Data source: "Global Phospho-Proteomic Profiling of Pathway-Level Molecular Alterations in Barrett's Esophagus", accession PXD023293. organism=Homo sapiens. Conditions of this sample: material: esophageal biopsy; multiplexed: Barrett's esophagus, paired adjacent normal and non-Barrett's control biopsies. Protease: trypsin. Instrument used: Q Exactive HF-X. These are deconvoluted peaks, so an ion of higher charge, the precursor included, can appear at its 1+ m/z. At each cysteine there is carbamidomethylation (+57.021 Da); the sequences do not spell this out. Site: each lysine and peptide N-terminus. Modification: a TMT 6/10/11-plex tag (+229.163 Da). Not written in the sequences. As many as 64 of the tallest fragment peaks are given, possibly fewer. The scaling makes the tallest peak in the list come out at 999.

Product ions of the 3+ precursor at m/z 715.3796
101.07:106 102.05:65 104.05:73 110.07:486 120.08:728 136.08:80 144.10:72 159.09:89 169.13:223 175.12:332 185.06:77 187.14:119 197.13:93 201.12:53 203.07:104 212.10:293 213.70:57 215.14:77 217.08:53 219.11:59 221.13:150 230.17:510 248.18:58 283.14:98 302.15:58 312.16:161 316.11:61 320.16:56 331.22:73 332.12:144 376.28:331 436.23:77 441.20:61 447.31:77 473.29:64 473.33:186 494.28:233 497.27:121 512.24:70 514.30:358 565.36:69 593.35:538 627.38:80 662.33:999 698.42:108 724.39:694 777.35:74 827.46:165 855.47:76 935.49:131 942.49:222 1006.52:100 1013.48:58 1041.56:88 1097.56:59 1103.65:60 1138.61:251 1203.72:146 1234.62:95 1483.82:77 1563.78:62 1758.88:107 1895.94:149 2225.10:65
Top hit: TYVMPNAPVDEAIPLER, 99%
Precursor mass error: -0.8 ppm
Matched intensity: 44%
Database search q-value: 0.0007
From protein: Endonuclease G, mitochondrial (ENDOG, Q14249)
Species: Homo sapiens
Observed mass: 2143.117 Da
Peak assignments: 175.12 y1; 514.30 y4; 627.38 y5; 698.42 y6; 827.46 y7; 942.49 y8; 1041.56 y9; 1138.61 y10; 331.22 b1; 494.28 b2; 593.35 b3; 724.39 b4; 935.49 b6; 1006.52 b7; 497.27 y4-NH3; 565.36 a3; 283.14 internal-PNA; 312.16 internal-PVD; 316.11 internal-DEA; 441.20 internal-PVDE; 512.24 internal-PVDEA; 102.05 Imm-E; 104.05 Imm-M; 136.08 Imm-Y; 230.17 intact tag